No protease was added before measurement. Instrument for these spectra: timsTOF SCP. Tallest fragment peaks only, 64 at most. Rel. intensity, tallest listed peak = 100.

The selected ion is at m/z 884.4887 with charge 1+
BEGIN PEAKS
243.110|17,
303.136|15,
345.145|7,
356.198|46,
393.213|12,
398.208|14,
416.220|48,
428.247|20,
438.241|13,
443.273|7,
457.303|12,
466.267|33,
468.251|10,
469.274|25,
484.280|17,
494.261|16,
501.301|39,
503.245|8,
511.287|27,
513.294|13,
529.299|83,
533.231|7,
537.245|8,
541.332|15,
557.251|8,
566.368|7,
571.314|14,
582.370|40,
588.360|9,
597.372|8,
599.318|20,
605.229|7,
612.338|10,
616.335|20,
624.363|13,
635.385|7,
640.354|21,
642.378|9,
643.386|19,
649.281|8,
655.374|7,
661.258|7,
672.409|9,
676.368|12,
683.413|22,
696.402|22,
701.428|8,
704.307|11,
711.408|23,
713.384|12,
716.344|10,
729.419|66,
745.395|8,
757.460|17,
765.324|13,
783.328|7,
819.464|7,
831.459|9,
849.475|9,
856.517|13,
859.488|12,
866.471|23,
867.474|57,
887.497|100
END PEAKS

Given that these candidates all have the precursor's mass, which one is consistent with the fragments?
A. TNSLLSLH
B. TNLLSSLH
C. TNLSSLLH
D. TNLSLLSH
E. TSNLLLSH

Answer: E
How many b and y ions match? 8 for A, 4 for B, 5 for C, 7 for D and 10 for E.

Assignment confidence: high
Matched peaks: 243.110 [y2 +SH] | 356.198 [y3 +L] | 469.274 [y4 +L] | 582.370 [y5 +L] | 696.402 [y6 +N] | 303.136 [b3 +TSN] | 416.220 [b4 +L] | 529.299 [b5 +L] | 642.378 [b6 +L] | 729.419 [b7 +S] | 398.208 [b4-H2O] | 511.287 [b5-H2O] | 624.363 [b6-H2O] | 711.408 [b7-H2O] | 501.301 [a5] | 701.428 [a7] | 866.471 [precursor-H2O] | 867.474 [precursor-NH3] | 428.247 [int(SNLL)]